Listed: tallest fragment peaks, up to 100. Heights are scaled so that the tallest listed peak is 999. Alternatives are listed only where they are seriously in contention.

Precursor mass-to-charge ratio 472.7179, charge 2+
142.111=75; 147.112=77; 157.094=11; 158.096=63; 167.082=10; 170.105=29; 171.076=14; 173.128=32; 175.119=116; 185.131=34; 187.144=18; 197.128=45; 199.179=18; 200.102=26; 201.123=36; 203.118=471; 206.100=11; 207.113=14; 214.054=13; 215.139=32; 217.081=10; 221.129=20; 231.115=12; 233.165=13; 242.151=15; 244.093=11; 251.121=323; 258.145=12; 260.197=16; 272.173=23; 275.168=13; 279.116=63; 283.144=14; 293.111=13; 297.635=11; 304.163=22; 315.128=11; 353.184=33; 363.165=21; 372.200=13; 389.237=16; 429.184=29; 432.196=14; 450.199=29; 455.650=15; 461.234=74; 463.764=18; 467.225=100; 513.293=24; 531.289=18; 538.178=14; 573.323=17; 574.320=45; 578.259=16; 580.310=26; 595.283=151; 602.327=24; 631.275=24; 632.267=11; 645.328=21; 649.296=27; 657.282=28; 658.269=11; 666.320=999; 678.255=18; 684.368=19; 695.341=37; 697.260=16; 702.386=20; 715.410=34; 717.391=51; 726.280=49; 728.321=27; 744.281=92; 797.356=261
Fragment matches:
175.119  y1
200.102  internal AQ
251.121  a2
279.116  b2
293.111  internal YE
304.163  y2
363.165  internal AQY
450.199  y3-17
467.225  y3
578.259  y4-17
595.283  y4
649.296  y5-17
666.320  y5
797.356  y6
Candidates, best first:
1) FMAQYER (99%)
Calculated monoisotopic mass: 943.4222 Da | Precursor mass error: -1.0 ppm | Backbone bonds with an ion: 6 of 6 | Residues the ladder does not order: none

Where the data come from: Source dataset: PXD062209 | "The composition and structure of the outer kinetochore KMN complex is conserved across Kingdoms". The sample was taken from Arabidopsis thaliana. Conditions of this sample: material: cell suspension culture; extract: GSrhino affinity purification, on-bead digest. The proteins underwent trypsin digestion. Instrument = Q Exactive.